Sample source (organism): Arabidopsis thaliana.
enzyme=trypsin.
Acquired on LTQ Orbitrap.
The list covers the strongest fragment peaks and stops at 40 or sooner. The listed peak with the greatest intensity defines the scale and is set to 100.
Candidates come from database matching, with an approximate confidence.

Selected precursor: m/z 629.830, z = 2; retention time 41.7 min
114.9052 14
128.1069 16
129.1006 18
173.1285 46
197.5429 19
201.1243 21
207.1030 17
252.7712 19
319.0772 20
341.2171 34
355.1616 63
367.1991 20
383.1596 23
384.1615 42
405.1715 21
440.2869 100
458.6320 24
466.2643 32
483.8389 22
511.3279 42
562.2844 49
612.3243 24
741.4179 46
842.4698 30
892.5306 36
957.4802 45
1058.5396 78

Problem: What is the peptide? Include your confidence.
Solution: VTTDTTEAPPVK [confident, 99%]

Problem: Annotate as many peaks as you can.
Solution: 173.1285 [a2], 201.1243 [b2], 440.2869 [y4], 511.3279 [y5], 741.4179 [y7], 842.4698 [y8], 957.4802 [y9], 1058.5396 [y10]

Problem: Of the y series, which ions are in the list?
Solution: y4, y5, y7, y8, y9 and y10.